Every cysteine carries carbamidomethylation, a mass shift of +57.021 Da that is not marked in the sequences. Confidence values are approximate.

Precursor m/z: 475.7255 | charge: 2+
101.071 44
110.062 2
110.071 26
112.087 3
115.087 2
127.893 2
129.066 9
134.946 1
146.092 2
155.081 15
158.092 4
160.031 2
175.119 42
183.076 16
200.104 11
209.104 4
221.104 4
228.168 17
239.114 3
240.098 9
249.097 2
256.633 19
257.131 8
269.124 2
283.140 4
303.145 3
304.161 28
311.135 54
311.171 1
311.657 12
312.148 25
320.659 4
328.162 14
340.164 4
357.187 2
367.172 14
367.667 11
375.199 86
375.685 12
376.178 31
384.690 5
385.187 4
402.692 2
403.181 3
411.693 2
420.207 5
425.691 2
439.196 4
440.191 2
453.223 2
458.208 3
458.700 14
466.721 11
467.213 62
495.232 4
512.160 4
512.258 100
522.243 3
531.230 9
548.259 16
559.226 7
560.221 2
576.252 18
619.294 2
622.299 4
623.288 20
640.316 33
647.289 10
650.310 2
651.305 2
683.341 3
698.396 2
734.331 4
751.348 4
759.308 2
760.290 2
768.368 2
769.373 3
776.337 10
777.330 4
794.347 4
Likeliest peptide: (-17.03)-QAQQHAER - 0.99
Mods: cyclisation to pyroglutamate on the N-terminus
Precursor mass error: -0.2 ppm
Bonds covered: 7 of 7
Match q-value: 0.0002
Species: Equus caballus
Measured neutral mass: 949.436 Da
Order taken from the database: none
Assignments: imm. Q at 101.071, imm. H at 110.071, imm. R-NH3 at 112.087, a2 at 155.081, y1-NH3 at 158.092, y1 at 175.119, b2 at 183.076, AQ internal at 200.104, HA internal at 209.104, y4(2+) at 256.633, a3 at 283.140, y2 at 304.161, b3 at 311.135, y5-H2O(2+) at 311.657, y5-NH3(2+) at 312.148, y5(2+) at 320.659, AQQ internal at 328.162, y3-H2O at 357.187, y3 at 375.199, y6-H2O(2+) at 375.685, y6-NH3(2+) at 376.178, y6(2+) at 384.690, y7-NH3(2+) at 411.693, y7(2+) at 420.207, b4 at 439.196, precursor-H2O(2+) at 466.721, precursor-NH3(2+) at 467.213, y4-NH3 at 495.232, y4 at 512.258, a5 at 548.259, b5-NH3 at 559.226, b5 at 576.252, a6 at 619.294, y5-H2O at 622.299, y5-NH3 at 623.288, y5 at 640.316, b6 at 647.289, y6-NH3 at 751.348, b7-NH3 at 759.308, y6 at 768.368, b7 at 776.337

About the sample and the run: Organism of origin: Equus caballus. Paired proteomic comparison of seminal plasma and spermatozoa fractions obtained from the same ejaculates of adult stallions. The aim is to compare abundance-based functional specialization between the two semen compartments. Ejaculates separated into seminal plasma and sperm pellet; proteins digested and analysed by Vanquish nanoLC with Orbitrap Exploris 240 in DDA mode; Sequest HT search against horse UniProt proteome, 1% FDR. Sample conditions: material: seminal plasma. The proteins had been digested by trypsin. Fragmentation method: HCD.